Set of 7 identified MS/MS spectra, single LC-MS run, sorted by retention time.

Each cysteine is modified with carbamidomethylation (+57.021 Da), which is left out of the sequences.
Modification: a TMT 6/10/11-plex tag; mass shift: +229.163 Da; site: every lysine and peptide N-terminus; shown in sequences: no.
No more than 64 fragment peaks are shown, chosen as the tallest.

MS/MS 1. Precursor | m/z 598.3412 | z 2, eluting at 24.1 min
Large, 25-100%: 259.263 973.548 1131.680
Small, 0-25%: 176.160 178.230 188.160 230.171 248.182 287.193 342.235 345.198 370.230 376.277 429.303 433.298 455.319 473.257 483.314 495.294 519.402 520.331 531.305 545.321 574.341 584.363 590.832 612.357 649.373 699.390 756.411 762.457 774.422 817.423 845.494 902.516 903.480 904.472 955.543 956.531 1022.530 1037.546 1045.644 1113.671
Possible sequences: {"GM[+15.9949]LESGK": "90%"}
Modifications: oxidation on M2
Theoretical neutral mass: 1194.6684 Da
Intensity explained: 16%
Peak annotations: {"376.277": "y1", "433.298": "y2", "520.331": "y3", "649.373": "y4", "762.457": "y5", "287.193": "b1", "845.494": "y6-64", "370.230": "b2-64", "483.314": "b3-64", "612.357": "b4-64", "699.390": "b5-64", "756.411": "b6-64", "230.171": "intact tag"}

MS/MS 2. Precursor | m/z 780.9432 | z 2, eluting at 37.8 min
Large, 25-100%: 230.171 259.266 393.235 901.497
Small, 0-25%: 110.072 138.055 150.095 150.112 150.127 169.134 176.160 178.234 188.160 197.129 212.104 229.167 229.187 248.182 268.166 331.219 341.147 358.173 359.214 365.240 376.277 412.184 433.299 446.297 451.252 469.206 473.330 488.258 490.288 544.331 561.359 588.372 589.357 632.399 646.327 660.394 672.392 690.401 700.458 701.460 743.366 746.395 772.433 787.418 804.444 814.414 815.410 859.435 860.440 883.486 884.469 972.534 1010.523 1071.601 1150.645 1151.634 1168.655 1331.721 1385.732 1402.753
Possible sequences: {"YPVAPNEQGK": "99%"}
Modifications: only the fixed ones
Theoretical neutral mass: 1559.8713 Da
Intensity explained: 64%
Peak annotations: {"376.277": "y1", "433.299": "y2", "561.359": "y3", "690.401": "y4", "804.444": "y5", "901.497": "y6", "451.252": "y6(2+)", "972.534": "y7", "1071.601": "y8", "1168.655": "y9", "393.235": "b1", "490.288": "b2", "589.357": "b3", "660.394": "b4", "544.331": "y3-17", "672.392": "y4-18", "787.418": "y5-17", "883.486": "y6-18", "884.469": "y6-17", "1150.645": "y9-18", "1151.634": "y9-17", "365.240": "a1", "632.399": "a4", "772.433": "parent-17(2+)", "169.134": "PV-28 internal", "197.129": "PV internal", "212.104": "PN internal", "268.166": "PVA internal", "341.147": "PNE internal", "412.184": "APNE internal", "469.206": "PNEQ internal", "230.171": "intact tag"}

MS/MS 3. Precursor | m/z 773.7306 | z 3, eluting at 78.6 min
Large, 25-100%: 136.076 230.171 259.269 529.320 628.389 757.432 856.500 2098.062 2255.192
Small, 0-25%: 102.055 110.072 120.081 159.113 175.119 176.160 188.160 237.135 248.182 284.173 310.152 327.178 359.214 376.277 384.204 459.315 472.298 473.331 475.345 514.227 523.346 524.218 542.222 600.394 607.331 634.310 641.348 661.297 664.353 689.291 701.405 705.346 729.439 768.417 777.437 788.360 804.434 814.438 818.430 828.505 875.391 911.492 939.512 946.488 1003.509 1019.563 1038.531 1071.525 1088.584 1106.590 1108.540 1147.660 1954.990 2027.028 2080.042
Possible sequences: {"M[+15.9949]EQALQGLTSFTEDM[+15.9949]K": "90%"}
Modifications: oxidation on M1 and oxidation on M15
Theoretical neutral mass: 2318.1540 Da
Intensity explained: 17%
Peak annotations: {"376.277": "y1", "634.310": "b3", "705.346": "b4", "818.430": "b5", "946.488": "b6", "1003.509": "b7", "459.315": "y2-64", "804.434": "y5-64", "1038.531": "y7-64", "641.348": "b4-64", "939.512": "b7-64", "102.055": "imm E", "120.081": "imm F", "230.171": "intact tag"}

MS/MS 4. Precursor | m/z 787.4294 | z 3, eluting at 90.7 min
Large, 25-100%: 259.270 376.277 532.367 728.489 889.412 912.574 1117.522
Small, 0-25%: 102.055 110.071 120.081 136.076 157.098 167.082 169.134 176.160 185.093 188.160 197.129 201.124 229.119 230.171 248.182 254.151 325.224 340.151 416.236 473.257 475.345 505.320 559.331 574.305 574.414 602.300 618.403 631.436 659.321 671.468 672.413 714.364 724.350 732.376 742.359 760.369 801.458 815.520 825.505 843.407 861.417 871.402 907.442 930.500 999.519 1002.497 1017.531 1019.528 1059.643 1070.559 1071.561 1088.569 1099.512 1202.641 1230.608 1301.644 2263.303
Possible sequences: {"GEGEGTELDIAFPSPVGVK": "99%"}
Modifications: only the fixed ones
Theoretical neutral mass: 2359.2677 Da
Intensity explained: 74%
Peak annotations: {"376.277": "y1", "475.345": "y2", "532.367": "y3", "631.436": "y4", "728.489": "y5", "815.520": "y6", "912.574": "y7", "1059.643": "y8", "416.236": "b2", "473.257": "b3", "602.300": "b4", "659.321": "b5", "760.369": "b6", "889.412": "b7", "1002.497": "b8", "1117.522": "b9", "1230.608": "b10", "1301.644": "b11", "742.359": "b6-18", "871.402": "b7-18", "1099.512": "b9-18", "574.305": "a4", "732.376": "a6", "861.417": "a7", "157.098": "VG internal", "167.082": "PS-18 internal", "169.134": "PV-28 internal", "185.093": "PS internal", "197.129": "PV internal", "201.124": "LD-28 internal", "229.119": "LD internal", "254.151": "PVG internal", "102.055": "imm E", "120.081": "imm F", "230.171": "intact tag"}
Probable co-eluting peptide: SLEIEESALTGESIPVVK (3+, m/z 787.12): b3 559.331, y3 574.414, y4 671.468, b4 672.413, b5 801.458, b6 930.500, b7 1017.531, b8 1088.569

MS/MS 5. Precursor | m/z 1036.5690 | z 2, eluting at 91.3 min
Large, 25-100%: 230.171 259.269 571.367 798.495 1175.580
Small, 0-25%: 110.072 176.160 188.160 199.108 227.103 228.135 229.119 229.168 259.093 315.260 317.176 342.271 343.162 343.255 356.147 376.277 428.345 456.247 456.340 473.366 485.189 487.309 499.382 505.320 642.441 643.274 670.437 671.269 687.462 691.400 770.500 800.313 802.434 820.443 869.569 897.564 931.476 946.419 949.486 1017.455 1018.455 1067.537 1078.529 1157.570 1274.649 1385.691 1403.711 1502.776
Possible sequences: {"ILDVQVPEEEWEK": "99%"}
Modifications: only the fixed ones
Theoretical neutral mass: 2071.1243 Da
Intensity explained: 74%
Peak annotations: {"376.277": "y1", "505.320": "y2", "691.400": "y3", "820.443": "y4", "949.486": "y5", "1078.529": "y6", "1175.580": "y7", "1274.649": "y8", "343.255": "b1", "456.340": "b2", "571.367": "b3", "670.437": "b4", "798.495": "b5", "897.564": "b6", "487.309": "y2-18", "802.434": "y4-18", "931.476": "y5-18", "1157.570": "y7-18", "1385.691": "y9-17", "315.260": "a1", "428.345": "a2", "642.441": "a4", "770.500": "a5", "869.569": "a6", "199.108": "PE-28 internal", "227.103": "PE internal", "228.135": "VQ internal", "229.119": "LD internal", "259.093": "EE internal", "343.162": "DVQ internal", "356.147": "PEE internal", "456.247": "LDVQ internal", "485.189": "PEEE internal", "671.269": "PEEEW internal", "800.313": "PEEEWE internal", "230.171": "intact tag"}

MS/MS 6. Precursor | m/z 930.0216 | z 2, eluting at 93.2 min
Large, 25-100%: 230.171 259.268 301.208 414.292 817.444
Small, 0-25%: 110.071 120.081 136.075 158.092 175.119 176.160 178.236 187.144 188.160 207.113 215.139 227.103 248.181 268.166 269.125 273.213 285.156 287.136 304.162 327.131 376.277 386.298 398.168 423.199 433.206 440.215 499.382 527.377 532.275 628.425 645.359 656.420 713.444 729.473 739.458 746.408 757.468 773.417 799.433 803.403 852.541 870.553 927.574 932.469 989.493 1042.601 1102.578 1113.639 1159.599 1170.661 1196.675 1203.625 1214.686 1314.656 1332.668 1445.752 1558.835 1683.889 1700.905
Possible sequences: {"ALLETIGDATLVEER": "99%"}
Modifications: only the fixed ones
Theoretical neutral mass: 1858.0250 Da
Intensity explained: 67%
Peak annotations: {"175.119": "y1", "304.162": "y2", "433.206": "y3", "532.275": "y4", "645.359": "y5", "746.408": "y6", "817.444": "y7", "932.469": "y8", "989.493": "y9", "1102.578": "y10", "1203.625": "y11", "1332.668": "y12", "1445.752": "y13", "1558.835": "y14", "301.208": "b1", "414.292": "b2", "527.377": "b3", "656.420": "b4", "757.468": "b5", "870.553": "b6", "927.574": "b7", "1042.601": "b8", "1113.639": "b9", "1214.686": "b10", "158.092": "y1-17", "287.136": "y2-17", "799.433": "y7-18", "1314.656": "y12-18", "739.458": "b5-18", "852.541": "b6-18", "1196.675": "b10-18", "273.213": "a1", "386.298": "a2", "499.382": "a3", "628.425": "a4", "729.473": "a5", "187.144": "TI-28 internal", "215.139": "TI internal", "230.171": "intact tag"}

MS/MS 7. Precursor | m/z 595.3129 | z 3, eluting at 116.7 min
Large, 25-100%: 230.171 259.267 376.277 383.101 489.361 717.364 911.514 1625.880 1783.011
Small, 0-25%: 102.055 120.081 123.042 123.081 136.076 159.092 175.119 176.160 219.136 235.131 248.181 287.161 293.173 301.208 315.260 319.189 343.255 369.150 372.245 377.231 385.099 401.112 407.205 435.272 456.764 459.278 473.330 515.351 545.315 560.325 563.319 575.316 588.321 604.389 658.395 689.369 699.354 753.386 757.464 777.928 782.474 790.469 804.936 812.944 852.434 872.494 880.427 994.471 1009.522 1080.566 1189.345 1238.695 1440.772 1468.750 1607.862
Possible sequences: {"AASEEYNWDLK": "99%"}
Modifications: only the fixed ones
Theoretical neutral mass: 1782.9194 Da
Intensity explained: 35%
Peak annotations: {"376.277": "y1", "489.361": "y2", "604.389": "y3", "790.469": "y4", "301.208": "b1", "372.245": "b2", "459.278": "b3", "588.321": "b4", "717.364": "b5", "880.427": "b6", "994.471": "b7", "699.354": "b5-18", "560.325": "a4", "689.369": "a5", "852.434": "a6", "102.055": "imm E", "136.076": "imm Y", "159.092": "imm W", "230.171": "intact tag"}

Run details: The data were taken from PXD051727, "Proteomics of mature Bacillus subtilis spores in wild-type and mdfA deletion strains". Source organism: Bacillus subtilis PY79. Recorded for this sample: strain: PY79; material: mature spores; extract: high pH reversed-phase peptide fraction; fraction: 3. The proteins underwent trypsin digestion. Recorded on Orbitrap Fusion.